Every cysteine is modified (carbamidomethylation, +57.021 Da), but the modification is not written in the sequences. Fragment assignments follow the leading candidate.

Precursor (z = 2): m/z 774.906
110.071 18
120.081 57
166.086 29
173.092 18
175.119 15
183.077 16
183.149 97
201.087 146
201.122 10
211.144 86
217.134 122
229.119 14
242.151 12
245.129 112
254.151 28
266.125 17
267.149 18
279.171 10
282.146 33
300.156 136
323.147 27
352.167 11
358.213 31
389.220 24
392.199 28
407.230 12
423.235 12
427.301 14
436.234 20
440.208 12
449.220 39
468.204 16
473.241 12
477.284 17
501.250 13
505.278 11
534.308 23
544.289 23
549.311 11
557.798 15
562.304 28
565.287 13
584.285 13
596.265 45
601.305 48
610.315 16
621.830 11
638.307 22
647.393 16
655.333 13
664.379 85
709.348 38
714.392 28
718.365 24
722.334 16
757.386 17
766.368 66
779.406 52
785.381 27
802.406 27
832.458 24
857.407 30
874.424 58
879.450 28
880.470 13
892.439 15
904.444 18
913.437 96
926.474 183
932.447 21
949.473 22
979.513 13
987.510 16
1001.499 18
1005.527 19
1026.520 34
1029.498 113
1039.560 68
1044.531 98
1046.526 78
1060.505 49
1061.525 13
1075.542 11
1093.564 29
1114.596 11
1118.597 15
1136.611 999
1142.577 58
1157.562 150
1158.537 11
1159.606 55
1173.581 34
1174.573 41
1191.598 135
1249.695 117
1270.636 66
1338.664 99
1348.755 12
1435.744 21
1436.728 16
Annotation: 166.086 -> y1 +F | 279.171 -> y2 +L | 407.230 -> y3 +Q | 544.289 -> y4 +H | 601.305 -> y5 +G | 714.392 -> y6 +L | 874.424 -> y7 +C | 987.510 -> y8 +I | 1044.531 -> y9 +G | 1191.598 -> y10 +F | 1338.664 -> y11 +F | 718.365 -> y12 2+ +P | 211.144 -> b2 +IP | 358.213 -> b3 +F | 505.278 -> b4 +F | 562.304 -> b5 +G | 1005.527 -> b9 | 1142.577 -> b10 +H | 1270.636 -> b11 +Q | 389.220 -> y3-H2O | 584.285 -> y5-NH3 | 857.407 -> y7-NH3 | 1174.573 -> y10-NH3 | 183.149 -> a2 | 477.284 -> a4 | 534.308 -> a5 | 323.147 -> GHQ internal | 352.167 -> FFG internal | 392.199 -> PFF internal | 436.234 -> LGHQ internal | 449.220 -> PFFG internal | 468.204 -> CLGH internal | 722.334 -> PFFGIC internal | 110.071 -> immonium H | 120.081 -> immonium F
Ranking:
#1 IPFFGICLGHQLF, 0.99
PTMs: only the fixed ones
Elemental formula: C76H109N17O16S
Theoretical neutral mass: 1547.7959 Da
Protein's organism: Staphylococcus aureus
Neutral mass: 1547.797 Da
Residues whose order the peaks leave open: none

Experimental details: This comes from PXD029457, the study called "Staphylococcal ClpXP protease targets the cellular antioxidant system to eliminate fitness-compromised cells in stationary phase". The sample originates from Staphylococcus aureus. The digestion used trypsin. Spectra from Orbitrap Fusion Lumos.